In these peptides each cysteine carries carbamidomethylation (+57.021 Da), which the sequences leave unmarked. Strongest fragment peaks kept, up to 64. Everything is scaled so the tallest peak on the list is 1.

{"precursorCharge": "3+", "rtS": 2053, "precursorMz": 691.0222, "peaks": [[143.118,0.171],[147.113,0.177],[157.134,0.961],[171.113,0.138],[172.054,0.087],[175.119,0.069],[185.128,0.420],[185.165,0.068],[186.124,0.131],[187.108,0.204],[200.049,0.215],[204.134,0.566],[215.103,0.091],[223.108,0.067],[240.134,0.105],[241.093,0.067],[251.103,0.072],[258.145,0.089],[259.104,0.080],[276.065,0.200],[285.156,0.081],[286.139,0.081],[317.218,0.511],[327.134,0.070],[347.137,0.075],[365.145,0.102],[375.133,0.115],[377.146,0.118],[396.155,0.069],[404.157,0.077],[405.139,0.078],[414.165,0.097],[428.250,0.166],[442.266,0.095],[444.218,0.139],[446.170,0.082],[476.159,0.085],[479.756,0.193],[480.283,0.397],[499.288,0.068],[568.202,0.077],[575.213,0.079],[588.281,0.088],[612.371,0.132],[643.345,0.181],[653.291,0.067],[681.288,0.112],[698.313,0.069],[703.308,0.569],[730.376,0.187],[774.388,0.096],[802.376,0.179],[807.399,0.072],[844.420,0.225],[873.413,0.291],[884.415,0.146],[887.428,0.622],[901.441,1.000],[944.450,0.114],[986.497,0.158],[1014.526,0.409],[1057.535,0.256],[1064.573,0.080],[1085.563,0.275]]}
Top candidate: AIKEGLCDVALGNSYYLGK (confidence 0.99)
PTMs: only the fixed ones; Theoretical neutral mass: 2070.0456 Da; Mass error: -0.4 ppm; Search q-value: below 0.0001; Protein's organism: Aliivibrio salmonicida; Observed mass: 2070.045 Da
Fragment assignments:
143.12 → int GL-28
147.11 → y1
157.13 → a2
171.11 → int GL
185.13 → b2
186.12 → y2-18
187.11 → y2-17
204.13 → y2
215.10 → int DV
223.11 → int SY-28
240.13 → int KE-18
241.09 → int GNS-18
251.10 → int SY
258.15 → int KE
259.10 → int GNS
276.07 → int CD
285.16 → int LGN
286.14 → int DVA
317.22 → y3
327.13 → int YY
347.14 → int NSY-18
365.15 → int NSY
375.13 → int CDV
396.16 → int SYY-18
414.17 → int SYY
428.25 → int IKEG
442.27 → b4
444.22 → b8(2+)
446.17 → int GLCD
480.28 → y4
499.29 → b5
612.37 → b6
643.35 → y5
730.38 → y6
844.42 → y7
884.42 → y8-17
887.43 → b8
901.44 → y8
986.50 → b9
1014.53 → y9
1057.54 → b10
1085.56 → y10

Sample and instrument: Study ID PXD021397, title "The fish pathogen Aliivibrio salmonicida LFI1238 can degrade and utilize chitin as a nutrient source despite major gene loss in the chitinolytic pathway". The biological material was derived from Aliivibrio salmonicida LFI1238. Experimental condition: strain: LFI1238; medium: minimal medium with 1% beta-chitin as sole carbon source; time: mid-exponential phase. The proteins had been digested by trypsin. Instrument: Q Exactive, HCD.